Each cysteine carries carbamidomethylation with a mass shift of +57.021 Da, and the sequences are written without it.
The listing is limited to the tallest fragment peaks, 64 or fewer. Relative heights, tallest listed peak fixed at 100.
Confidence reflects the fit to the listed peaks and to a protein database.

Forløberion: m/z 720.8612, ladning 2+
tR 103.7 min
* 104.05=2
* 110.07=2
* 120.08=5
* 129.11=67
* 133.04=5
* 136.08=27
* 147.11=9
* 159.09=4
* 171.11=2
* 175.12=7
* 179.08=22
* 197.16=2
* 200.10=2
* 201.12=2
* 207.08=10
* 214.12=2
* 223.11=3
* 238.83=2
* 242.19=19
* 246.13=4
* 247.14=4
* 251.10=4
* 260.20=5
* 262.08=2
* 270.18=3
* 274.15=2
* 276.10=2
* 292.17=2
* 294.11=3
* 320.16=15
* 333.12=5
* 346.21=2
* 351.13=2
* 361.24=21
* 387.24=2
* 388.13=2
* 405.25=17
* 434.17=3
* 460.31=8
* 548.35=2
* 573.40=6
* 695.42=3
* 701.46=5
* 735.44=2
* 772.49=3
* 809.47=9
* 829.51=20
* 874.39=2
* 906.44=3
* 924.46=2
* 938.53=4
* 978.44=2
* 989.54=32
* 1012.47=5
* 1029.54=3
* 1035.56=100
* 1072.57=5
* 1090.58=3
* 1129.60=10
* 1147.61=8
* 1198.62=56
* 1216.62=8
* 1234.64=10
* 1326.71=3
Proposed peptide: [+43.0058]-YSGTCGAQLVTLK (prob. 85%) / anything else (prob. 15%)
Molecular formula: C61H101N17O21S
Calculated mass: 1439.7079 Da
Precursor mass error: -0.0 ppm
Share of listed intensity explained: 41%
Backbone bonds with an ion: 12 of 12
From protein: Lysosome-associated membrane glycoprotein 1 (Lamp1, P14562)
Location: 256-268
Neutral mass: 1439.708 Da
Residues whose order the peaks leave open: none
Labelled peaks:
133.04	imm(C(cam))
136.08	imm(Y)
147.11	y1+
179.08	a1+
207.08	b1+
242.19	y2-H2O+
260.20	y2+
276.10	b2-H2O+
294.11	b2+
333.12	b3-H2O+
351.13	b3+
361.24	y3+
434.17	b4-H2O+
460.31	y4+
573.40	y5+
701.46	y6+
772.49	y7+
829.51	y8+
989.54	y9+
1072.57	y10-H2O+
1090.58	y10+
1129.60	y11-H2O+
1147.61	y11+
1216.62	y12-H2O+
1234.64	y12+

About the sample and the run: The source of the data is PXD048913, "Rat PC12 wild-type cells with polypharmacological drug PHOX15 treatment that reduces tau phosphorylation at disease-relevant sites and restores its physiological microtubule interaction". The sample analysed here came from Rattus norvegicus. Proteolytic enzyme: trypsin. Analysis was carried out on Q Exactive.